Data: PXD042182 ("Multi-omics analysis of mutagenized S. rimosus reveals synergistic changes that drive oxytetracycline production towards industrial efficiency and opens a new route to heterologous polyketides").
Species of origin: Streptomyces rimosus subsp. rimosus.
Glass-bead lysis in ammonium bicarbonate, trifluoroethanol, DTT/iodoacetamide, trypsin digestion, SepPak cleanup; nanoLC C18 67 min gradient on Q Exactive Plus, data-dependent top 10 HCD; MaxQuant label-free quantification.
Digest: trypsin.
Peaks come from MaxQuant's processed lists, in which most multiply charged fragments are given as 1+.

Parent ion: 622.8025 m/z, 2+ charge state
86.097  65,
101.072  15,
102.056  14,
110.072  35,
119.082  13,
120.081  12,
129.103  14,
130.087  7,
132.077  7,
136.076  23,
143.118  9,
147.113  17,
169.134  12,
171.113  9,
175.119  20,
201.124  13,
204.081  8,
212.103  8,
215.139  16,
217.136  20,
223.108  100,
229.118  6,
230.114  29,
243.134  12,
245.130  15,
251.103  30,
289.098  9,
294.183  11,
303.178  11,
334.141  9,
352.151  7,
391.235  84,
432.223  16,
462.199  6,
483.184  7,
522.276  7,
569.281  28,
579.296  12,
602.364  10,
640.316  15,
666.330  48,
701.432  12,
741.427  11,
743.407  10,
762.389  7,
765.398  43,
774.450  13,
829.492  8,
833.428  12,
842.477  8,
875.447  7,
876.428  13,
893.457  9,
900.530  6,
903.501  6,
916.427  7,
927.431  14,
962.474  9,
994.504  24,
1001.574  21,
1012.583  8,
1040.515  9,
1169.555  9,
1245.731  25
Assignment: SYTQVSGMPFK (prob. 99%)
PTMs: none
Chemical formula: C56H85N13O17S
Theoretical neutral mass: 1243.5907 Da
Explained intensity: 52%
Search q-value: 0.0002
Protein match: 2-oxoglutarate oxidoreductase subunit KorA (korA2, A0ABY3Z3J2)
Protein positions: 643-653
Species: Streptomyces rimosus
Observed mass: 1243.590 Da
Assignments: 101.072 imm(Q), 120.081 imm(F), 129.103 y1-18, 130.087 y1-17, 136.076 imm(Y), 147.113 y1, 212.103 internal TQ-18, 217.136 internal PF-28, 223.108 a2, 230.114 internal TQ, 245.130 internal PF, 251.103 b2, 294.183 y2, 334.141 b3-18, 352.151 b3, 391.235 y3, 462.199 b4-18, 522.276 y4, 579.296 y5, 666.330 y6, 765.398 y7, 875.447 y8-18, 876.428 y8-17, 893.457 y8, 994.504 y9